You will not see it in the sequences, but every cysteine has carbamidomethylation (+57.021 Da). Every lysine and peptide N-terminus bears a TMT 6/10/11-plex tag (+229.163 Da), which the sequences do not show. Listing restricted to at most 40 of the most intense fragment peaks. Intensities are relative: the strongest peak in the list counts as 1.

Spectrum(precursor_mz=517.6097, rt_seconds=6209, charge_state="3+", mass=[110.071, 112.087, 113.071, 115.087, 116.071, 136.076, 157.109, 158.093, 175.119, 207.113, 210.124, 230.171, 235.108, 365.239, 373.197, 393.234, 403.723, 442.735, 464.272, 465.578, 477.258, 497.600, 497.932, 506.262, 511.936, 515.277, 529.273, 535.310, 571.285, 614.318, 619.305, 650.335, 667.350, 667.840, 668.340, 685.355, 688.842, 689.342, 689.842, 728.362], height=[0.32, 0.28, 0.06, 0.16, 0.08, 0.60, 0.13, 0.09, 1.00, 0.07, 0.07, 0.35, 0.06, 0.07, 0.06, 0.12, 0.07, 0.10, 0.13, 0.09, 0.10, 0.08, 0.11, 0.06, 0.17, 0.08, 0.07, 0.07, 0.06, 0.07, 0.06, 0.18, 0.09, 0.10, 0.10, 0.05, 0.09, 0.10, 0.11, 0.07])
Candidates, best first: {"YAADRNHYRR": 0.99}
PTMs: only the fixed ones
Formula: C64[13C]4H104N23[15N]O18
Cleavages seen: 7 of 9
From protein: Y-box-binding protein 1 (Ybx1, P62960)
Position in protein: 136-145
Precursor neutral mass: 1549.807 Da
Ion assignments: 175.12 = y1, 136.08 = immonium Y, 230.17 = tag ion, 110.07 = immonium H, 112.09 = immonium R-17, 650.34 = b4, 511.94 = precursor-17^3+, 464.27 = b2, 157.11 = y1-18, 393.23 = b1, 442.74 = y6-17^2+, 477.26 = y3-17, 158.09 = y1-17, 535.31 = b3, 365.24 = a1, 614.32 = y4-17, 529.27 = b7^2+, 403.72 = b5^2+, 728.36 = y5-17, 373.20 = y5^2+, 571.29 = y9-17^2+

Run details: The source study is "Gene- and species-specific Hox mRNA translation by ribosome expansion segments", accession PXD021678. Taxon: Mus musculus. The sample: strain: C3H/10T1/2; material: cell lysate; extract: 4xS1m aptamer RNA pulldown, RNase A eluate. Protein digestion was performed with trypsin. Setup: LTQ Orbitrap Elite, HCD.